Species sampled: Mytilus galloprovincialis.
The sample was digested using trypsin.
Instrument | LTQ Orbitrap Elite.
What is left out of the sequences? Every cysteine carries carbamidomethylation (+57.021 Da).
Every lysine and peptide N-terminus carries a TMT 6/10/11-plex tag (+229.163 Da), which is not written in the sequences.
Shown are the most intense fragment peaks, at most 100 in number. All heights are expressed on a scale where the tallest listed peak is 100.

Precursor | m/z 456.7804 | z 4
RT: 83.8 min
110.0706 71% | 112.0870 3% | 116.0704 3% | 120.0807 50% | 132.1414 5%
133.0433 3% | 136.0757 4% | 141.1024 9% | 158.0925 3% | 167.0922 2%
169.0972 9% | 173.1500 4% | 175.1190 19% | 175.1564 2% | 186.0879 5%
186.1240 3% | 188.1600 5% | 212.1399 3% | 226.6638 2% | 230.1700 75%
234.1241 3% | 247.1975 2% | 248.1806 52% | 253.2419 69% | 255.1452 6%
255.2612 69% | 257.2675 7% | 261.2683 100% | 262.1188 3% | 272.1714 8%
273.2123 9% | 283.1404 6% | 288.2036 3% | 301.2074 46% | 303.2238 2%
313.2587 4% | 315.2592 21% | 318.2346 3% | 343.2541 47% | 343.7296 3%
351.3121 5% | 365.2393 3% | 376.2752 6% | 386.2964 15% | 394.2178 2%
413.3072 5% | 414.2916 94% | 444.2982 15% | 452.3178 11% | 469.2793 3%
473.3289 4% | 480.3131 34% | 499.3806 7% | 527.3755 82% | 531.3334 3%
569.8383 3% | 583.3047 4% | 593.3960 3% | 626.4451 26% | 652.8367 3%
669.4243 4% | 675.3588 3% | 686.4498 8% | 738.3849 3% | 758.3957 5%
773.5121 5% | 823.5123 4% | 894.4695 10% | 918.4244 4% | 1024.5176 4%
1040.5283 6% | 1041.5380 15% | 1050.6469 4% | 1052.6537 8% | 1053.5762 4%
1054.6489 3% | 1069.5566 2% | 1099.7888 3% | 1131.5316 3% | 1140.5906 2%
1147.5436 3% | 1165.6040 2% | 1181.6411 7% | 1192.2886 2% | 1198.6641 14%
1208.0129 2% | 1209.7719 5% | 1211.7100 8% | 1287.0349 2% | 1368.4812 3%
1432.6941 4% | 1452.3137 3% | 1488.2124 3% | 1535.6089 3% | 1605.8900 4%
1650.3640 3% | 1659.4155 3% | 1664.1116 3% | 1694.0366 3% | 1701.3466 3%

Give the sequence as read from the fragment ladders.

Given a precursor m/z of 456.7804 and a charge of 4+, the neutral mass equals 1823.092 Da.

y ions: C-terminus first, starting mass water plus a proton (19.018):
y1 175.1190: +156.1012 = R
y2 272.1714: +97.0524 = P
y4 686.4498: +414.2784 = perhaps G + K(+229.16) (order unknown)
y5 823.5123: +137.0625 = H
y 1198.6641: +375.1518 = residues not identified by this step
Step from the final y ion to the whole peptide (MH+): 625.44 = residues not identified by this step

Here is the b series, read from the N-terminus and starting from a proton (1.007):
b1 301.2074: +300.2001 = A with the terminal +229.16
b2 414.2916: +113.0842 = L/I
b3 527.3755: +113.0839 = L/I
b4 626.4451: +99.0696 = V
b5 773.5121: +147.0670 = F

Across the two ladders, b 773.5121 to the complement of y 823.5123: 228.08 = perhaps M + P, or N + N (order unknown)

Result: ALLVF[228.08]H[414.2784]PR, incomplete where a mass is shown. L stands for leucine or isoleucine, which have the same mass.

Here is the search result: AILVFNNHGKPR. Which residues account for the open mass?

NN accounts for the 228.08 gap (calc. 228.086).
GK(tmt) accounts for the 414.2784 gap (calc. 414.279).
The whole peptide comes to 1823.094 Da, against 1823.092 measured.

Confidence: 99%
Labelled peaks: 414.29 [b2+], 527.38 [b3+], 230.17 [cleaved tag], 110.07 [immonium H], 120.08 [immonium F], 301.21 [b1+], 626.45 [b4+], 175.12 [y1+], 386.30 [a2+], 1198.66 [y8+], 273.21 [a1+], 272.17 [y2+], 686.45 [y4+], 499.38 [a3+], 1181.64 [y8-NH3+], 255.15 [y2-NH3+], 773.51 [b5+], 669.42 [y4-NH3+], 823.51 [y5+], 343.73 [y4++], 112.09 [immonium R-NH3], 469.28 [y6++], 158.09 [y1-NH3+], 569.84 [b8++]